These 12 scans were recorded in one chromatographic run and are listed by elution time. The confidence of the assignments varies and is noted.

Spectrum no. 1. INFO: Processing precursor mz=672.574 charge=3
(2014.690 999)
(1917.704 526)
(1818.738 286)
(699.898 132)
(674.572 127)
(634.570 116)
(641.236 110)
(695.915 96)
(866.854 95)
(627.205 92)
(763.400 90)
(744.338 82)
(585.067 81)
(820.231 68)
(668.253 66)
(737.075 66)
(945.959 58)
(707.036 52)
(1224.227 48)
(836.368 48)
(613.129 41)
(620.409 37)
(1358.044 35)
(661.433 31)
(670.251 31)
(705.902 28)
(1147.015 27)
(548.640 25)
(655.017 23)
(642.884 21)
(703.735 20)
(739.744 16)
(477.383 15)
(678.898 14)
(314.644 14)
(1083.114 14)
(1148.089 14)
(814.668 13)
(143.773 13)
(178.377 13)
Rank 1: unidentified

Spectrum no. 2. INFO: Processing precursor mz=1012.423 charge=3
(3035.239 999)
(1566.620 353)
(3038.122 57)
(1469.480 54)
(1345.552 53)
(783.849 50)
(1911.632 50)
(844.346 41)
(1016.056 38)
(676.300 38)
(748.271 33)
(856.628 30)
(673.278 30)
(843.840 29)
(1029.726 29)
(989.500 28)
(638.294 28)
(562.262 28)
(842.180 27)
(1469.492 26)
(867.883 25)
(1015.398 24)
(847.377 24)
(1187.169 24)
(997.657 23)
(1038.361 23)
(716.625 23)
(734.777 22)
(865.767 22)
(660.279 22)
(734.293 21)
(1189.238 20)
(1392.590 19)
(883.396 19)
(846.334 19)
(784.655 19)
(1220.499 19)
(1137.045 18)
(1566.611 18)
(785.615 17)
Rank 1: not identified

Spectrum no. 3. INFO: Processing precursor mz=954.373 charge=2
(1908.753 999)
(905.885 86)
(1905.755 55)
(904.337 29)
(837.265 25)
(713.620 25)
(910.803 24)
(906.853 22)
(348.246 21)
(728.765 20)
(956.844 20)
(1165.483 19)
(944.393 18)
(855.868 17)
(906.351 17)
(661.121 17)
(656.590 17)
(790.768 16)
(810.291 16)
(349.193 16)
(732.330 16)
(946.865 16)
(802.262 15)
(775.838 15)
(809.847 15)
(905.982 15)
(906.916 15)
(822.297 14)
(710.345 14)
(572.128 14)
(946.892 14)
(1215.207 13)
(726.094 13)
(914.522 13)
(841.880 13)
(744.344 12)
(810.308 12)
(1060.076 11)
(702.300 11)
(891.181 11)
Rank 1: no reliable match

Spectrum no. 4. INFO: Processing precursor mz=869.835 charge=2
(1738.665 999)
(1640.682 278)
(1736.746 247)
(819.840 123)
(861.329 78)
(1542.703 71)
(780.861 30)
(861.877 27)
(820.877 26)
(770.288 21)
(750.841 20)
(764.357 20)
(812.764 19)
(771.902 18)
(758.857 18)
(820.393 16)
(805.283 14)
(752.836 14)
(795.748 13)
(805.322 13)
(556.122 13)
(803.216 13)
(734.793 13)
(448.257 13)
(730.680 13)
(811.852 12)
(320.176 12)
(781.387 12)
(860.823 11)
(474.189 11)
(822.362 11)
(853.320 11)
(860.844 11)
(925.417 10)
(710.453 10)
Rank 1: not identified

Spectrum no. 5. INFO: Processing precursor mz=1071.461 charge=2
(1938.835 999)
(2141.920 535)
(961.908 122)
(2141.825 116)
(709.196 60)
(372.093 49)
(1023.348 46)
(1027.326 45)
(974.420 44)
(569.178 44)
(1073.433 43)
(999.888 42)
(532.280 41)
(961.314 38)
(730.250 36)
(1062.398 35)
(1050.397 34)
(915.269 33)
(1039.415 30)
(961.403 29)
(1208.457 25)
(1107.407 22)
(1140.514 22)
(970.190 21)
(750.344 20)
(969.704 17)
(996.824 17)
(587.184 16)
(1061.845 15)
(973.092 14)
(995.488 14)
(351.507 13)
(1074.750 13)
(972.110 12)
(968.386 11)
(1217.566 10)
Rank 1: unidentified

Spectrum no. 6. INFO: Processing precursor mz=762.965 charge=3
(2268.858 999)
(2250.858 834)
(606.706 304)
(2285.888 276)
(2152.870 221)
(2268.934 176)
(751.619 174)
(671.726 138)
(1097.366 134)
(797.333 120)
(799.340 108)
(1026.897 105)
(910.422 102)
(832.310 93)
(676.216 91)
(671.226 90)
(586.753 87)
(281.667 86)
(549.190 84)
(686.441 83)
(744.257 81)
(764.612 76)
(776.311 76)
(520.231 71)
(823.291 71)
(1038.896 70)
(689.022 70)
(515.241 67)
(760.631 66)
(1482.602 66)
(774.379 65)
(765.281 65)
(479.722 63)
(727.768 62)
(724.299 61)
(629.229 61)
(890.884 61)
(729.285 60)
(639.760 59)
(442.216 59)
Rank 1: unknown

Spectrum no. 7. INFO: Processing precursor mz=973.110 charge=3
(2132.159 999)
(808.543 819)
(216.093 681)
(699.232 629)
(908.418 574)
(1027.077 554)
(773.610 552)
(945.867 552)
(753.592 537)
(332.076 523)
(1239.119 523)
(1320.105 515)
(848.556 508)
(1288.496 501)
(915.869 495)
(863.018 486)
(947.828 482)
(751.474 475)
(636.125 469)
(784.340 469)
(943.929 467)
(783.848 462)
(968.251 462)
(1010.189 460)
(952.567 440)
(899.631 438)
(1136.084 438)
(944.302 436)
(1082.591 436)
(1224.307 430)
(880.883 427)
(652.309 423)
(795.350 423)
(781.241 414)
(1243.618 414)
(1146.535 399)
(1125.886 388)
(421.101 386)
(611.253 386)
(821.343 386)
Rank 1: not identified

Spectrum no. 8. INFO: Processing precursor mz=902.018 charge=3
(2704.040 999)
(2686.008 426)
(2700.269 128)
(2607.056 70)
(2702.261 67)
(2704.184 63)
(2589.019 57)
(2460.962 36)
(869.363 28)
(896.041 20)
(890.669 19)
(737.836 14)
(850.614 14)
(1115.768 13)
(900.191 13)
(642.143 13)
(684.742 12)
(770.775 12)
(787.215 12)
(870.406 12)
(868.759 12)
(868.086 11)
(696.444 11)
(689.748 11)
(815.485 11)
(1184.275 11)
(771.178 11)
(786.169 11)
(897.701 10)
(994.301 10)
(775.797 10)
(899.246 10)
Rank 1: unidentified

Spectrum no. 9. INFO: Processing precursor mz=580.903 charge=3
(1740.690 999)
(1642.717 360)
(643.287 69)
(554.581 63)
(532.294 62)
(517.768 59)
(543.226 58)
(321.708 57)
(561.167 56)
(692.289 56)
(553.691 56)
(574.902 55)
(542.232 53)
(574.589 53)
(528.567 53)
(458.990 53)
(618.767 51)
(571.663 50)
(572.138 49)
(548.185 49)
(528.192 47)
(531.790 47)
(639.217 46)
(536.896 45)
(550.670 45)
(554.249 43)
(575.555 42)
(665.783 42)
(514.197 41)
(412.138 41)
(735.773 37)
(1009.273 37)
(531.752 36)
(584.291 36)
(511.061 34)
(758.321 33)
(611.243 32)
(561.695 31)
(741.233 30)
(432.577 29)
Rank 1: none found

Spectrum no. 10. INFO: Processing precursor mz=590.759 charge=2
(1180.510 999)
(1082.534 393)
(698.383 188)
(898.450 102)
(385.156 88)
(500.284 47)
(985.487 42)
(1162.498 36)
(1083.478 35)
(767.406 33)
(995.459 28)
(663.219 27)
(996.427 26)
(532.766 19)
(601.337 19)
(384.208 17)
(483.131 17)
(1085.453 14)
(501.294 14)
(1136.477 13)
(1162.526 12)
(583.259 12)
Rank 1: unidentified

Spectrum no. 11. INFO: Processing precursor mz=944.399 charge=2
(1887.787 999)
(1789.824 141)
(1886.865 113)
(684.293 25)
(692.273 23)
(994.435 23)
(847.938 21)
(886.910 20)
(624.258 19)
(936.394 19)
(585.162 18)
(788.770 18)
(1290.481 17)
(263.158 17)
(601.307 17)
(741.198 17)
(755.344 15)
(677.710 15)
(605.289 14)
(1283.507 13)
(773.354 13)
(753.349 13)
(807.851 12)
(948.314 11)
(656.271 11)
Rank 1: unidentified

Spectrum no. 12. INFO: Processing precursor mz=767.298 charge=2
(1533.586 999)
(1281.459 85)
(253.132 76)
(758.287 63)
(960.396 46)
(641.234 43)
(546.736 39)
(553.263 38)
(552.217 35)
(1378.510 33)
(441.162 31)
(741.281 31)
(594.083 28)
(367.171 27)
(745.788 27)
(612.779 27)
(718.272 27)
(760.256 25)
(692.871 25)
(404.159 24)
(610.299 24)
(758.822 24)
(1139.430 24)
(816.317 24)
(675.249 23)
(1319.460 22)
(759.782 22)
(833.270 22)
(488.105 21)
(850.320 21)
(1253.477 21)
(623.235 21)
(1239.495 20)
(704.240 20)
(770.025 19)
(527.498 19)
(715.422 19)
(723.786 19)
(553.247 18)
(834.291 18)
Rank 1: unknown

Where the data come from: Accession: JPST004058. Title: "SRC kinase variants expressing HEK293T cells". Organism: Homo sapiens. Sample conditions: strain: HEK293T; material: cell lysate; extract: TiO2 phosphopeptide enrichment. Proteolysis: trypsin.